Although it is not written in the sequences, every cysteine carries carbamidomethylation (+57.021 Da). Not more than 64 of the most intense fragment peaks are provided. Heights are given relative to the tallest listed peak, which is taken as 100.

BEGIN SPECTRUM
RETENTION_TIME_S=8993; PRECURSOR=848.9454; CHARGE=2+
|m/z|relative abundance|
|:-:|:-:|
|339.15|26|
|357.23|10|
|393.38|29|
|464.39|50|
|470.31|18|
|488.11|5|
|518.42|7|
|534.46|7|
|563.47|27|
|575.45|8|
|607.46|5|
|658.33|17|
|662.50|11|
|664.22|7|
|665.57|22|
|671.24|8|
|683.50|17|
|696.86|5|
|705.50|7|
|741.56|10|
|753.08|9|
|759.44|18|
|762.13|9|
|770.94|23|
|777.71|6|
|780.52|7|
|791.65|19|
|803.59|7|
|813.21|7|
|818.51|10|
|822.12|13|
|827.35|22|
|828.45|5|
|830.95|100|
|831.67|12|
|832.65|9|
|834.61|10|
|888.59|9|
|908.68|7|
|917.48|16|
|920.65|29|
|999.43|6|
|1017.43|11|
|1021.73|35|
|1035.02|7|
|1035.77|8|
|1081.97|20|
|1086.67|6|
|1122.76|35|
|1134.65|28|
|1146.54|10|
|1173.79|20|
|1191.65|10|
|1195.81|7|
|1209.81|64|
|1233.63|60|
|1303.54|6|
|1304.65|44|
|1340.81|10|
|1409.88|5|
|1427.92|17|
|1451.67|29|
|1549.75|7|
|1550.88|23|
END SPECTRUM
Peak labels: 1209.81 [y(11)]; 1233.63 [b(11)]; 464.39 [y(4)]; 1304.65 [b(12)]; 1122.76 [y(10)]; 1021.73 [y(9)]; 393.38 [y(3)]; 920.65 [y(8)]; 1451.67 [b(13)]; 1134.65 [b(10)]; 563.47 [y(5)]; 339.15 [b(3)-H2O]; 1550.88 [b(14)]; 770.94 [y(14)++]; 791.65 [y(7)]; 759.44 [b(7)-H2O]; 470.31 [b(4)-H2O]; 1427.92 [y(13)]; 658.33 [b(6)-H2O]; 662.50 [y(6)]; 1017.43 [b(9)-H2O]; 1191.65 [y(11)-H2O]; 1340.81 [y(12)]; 357.23 [b(3)]; 762.13 [y(14)-H2O++]; 888.59 [b(8)-H2O]; 575.45 [b(5)]; 1035.77 [b(9)]; 671.24 [y(12)++]; 705.50 [y(13)-H2O++]; 777.71 [b(7)]; 1409.88 [y(13)-H2O]
Candidate: [+43.0058]-ILSMSTTEEVVAFVK (90%)
Mods: carbamylation on the N-terminus | Calculated monoisotopic mass: 1695.8753 Da | Share of listed intensity explained: 63% | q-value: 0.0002 | Protein: Phosphoenolpyruvate-protein phosphotransferase (ptsI, P08838) | Location: 552-566 | Observed mass: 1695.876 Da | Residues the ladder does not order: none

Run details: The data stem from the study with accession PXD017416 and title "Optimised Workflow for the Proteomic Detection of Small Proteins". In terms of species, the sample is from Bacillus subtilis subsp. subtilis str. 168. The sample: strain: 168 trp+; material: cells; extract: Lys-C digest; method: LTQ Orbitrap Elite, CID. MS/MS fragmentation: CID. Fragment m/z values are accurate only to about 0.5.